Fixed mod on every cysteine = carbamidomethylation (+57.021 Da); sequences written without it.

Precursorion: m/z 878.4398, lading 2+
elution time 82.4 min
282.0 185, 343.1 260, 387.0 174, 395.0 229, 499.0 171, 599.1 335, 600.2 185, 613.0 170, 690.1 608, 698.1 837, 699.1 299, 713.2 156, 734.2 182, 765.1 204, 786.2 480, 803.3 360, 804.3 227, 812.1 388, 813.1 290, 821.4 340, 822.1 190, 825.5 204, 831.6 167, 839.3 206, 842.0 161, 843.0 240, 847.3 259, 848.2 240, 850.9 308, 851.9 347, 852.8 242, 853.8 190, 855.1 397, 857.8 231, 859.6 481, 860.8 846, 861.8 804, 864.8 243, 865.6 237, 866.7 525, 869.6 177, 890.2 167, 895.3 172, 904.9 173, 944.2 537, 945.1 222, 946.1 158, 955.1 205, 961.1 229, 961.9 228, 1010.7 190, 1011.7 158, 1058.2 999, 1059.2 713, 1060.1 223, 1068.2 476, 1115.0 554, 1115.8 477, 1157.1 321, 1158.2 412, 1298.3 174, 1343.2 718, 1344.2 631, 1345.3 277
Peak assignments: 343.1: y3 +PAR | 734.2: y6 +EFD | 847.3: y7 +L | 944.2: y8 +P | 1058.2: y9 +N | 1157.1: y10 +V | 1343.2: y11 +W | 599.1: b5 | 698.1: b6 +V | 812.1: b7 +N | 1298.3: b11 | 282.0: b3-H2O | 395.0: b4-H2O | 699.1: b6 13C | 945.1: y8 13C | 1059.2: y9 13C | 1344.2: y11 13C
Suggested sequence: DPSIWVNPLEFDPAR
How sure: 0.99
Other candidates: none
Modifications: none; Calculated monoisotopic mass: 1754.8628 Da; Matched intensity: 34%; Bonds covered: 8 of 14

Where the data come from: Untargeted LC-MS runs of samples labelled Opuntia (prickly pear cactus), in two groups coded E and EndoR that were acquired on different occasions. The peptides result from digestion with trypsin. Fragmentation technique: CID. Fragments were measured at unit resolution, so match them within 0.5 m/z.